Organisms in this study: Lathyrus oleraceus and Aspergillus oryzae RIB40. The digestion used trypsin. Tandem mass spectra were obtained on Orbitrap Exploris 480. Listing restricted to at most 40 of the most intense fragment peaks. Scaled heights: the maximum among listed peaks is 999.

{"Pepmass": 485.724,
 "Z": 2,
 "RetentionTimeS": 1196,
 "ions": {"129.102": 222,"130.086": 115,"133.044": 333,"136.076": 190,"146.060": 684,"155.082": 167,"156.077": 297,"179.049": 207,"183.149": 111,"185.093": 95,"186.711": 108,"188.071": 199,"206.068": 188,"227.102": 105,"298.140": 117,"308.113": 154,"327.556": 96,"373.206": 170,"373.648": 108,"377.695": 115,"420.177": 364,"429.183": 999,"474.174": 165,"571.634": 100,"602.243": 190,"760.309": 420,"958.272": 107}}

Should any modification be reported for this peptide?
Yes, it bears carbamidomethylation on C7.

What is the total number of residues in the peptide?
10 residues long.

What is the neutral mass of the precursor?
Mass (neutral) 969.433 Da, computed as (m/z − 1.00728) × 2.

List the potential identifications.
LPGTGAC[+57.0215]TGH
P(correct): 0.99
Runners-up: nothing close

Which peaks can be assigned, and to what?
imm C(cam) 133.044
internal PG 155.082
y1 156.077
a2 183.149
y9-18^2 420.177
y9^2 429.183
y4 474.174
y6 602.243
y8 760.309

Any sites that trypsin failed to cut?
There are none.

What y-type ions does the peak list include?
y1, y4, y6, y8 and y9.

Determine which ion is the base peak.
m/z 429.183, ion y9^2, the last 9 residues (PGTGACTGH), charge 2+.